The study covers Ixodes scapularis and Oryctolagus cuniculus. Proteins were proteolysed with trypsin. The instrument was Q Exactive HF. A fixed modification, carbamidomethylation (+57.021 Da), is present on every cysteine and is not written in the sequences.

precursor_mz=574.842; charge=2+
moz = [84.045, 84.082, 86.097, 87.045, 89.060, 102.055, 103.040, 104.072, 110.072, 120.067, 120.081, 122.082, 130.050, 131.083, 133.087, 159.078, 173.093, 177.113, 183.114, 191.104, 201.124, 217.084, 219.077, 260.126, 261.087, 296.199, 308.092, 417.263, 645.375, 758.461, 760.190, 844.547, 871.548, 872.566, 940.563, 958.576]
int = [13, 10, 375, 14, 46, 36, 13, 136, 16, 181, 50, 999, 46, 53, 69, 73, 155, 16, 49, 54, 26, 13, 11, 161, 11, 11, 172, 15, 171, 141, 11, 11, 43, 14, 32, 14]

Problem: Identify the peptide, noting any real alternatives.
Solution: RLFLDLLSAT
Assignment confidence: near certain

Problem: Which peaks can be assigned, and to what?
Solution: 86.097 (imm L/I) | 120.067 (y(1)) | 645.375 (b(5)) | 260.126 (y(3)-H2O) | 173.093 (y(2)-H2O) | 758.461 (b(6)) | 159.078 (int. SA) | 191.104 (y(2)) | 131.083 (int. SA-CO) | 120.081 (imm F) | 183.114 (int. LS-H2O) | 871.548 (b(7)) | 102.055 (y(1)-H2O) | 940.563 (b(8)-H2O) | 201.124 (int. LS) | 417.263 (b(3)) | 958.576 (b(8))

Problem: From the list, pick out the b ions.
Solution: b3, b5, b6, b7 and b8.

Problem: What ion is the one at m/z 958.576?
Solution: The signal at m/z 958.576 corresponds to b(8), namely the first 8 residues (RLFLDLLS), charge 1+.

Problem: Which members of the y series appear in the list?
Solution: y1 and y2.

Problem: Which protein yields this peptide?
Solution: Hemelipoglycoprotein, putative (IscW_ISCW014675, B7QIL0, Ixodes scapularis), residues 368 to 377; the same sequence is also encoded elsewhere (other genes: 1).